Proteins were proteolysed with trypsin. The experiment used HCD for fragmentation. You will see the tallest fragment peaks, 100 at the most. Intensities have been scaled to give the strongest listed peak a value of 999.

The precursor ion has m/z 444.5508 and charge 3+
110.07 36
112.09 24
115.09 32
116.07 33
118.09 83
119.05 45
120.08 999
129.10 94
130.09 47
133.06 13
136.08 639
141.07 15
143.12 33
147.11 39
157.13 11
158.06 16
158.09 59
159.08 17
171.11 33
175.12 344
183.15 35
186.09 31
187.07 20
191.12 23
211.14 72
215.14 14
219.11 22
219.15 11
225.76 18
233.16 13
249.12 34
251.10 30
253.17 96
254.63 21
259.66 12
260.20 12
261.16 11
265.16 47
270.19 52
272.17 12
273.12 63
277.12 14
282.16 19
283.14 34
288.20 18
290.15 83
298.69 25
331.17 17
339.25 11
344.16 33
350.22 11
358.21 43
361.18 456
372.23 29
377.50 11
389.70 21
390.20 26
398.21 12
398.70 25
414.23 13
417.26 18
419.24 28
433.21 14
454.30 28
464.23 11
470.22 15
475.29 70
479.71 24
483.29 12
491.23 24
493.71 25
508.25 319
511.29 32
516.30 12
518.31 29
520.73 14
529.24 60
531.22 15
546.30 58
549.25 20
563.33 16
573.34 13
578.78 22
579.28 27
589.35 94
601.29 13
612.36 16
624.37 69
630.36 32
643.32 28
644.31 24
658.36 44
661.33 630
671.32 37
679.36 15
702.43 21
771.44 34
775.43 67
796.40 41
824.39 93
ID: LRFEDYFADR
Probability correct: 99%
Modifications: none
Monoisotopic mass: 1330.6306 Da
Explained intensity: 68%
Bond coverage: 8 of 9
Residues whose order the peaks leave open: L1-R2
Ion assignments:
* 112.09 = imm R-17
* 120.08 = imm F
* 136.08 = imm Y
* 158.09 = y1-17
* 159.08 = int(AD-28)
* 175.12 = y1
* 187.07 = int(AD)
* 191.12 = int(FA-28)
* 219.11 = int(FA)
* 249.12 = int(FE-28)
* 253.17 = b2-17
* 254.63 = y4(2+)
* 270.19 = b2
* 273.12 = y2-17
* 277.12 = int(FE)
* 290.15 = y2
* 331.17 = b5(2+)
* 344.16 = y3-17
* 361.18 = y3
* 417.26 = b3
* 491.23 = y4-17
* 508.25 = y4
* 518.31 = a4
* 546.30 = b4
* 643.32 = b5-18
* 644.31 = b5-17
* 661.33 = b5
* 671.32 = y5
* 796.40 = a6
* 824.39 = b6